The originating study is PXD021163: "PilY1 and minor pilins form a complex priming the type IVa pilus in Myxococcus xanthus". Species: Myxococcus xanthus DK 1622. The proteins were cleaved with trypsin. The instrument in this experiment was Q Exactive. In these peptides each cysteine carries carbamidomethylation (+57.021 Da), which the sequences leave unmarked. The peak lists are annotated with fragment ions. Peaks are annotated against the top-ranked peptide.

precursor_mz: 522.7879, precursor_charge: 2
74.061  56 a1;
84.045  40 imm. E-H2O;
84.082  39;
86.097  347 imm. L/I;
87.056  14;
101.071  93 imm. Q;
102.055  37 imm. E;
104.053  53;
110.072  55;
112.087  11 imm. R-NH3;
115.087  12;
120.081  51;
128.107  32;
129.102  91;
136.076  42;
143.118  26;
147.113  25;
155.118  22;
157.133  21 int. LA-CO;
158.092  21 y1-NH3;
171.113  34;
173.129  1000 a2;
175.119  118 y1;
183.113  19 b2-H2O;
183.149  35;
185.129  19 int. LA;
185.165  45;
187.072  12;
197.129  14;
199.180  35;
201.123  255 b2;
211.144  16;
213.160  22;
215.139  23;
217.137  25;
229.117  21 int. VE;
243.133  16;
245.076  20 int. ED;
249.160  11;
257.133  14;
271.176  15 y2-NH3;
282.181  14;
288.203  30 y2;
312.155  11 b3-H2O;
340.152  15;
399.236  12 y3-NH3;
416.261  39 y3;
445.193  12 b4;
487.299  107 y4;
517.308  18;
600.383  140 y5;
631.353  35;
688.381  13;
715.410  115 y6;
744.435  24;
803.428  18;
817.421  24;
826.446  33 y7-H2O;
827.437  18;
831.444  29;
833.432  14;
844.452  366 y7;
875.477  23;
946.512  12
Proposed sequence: TVEDLAQLR
Estimated confidence: 99%
Modified residues: none
Molecular formula: C44H77N13O16
Calculated mass: 1043.5611 Da
Precursor mass error: +0.1 ppm
Backbone bonds with an ion: 7 of 8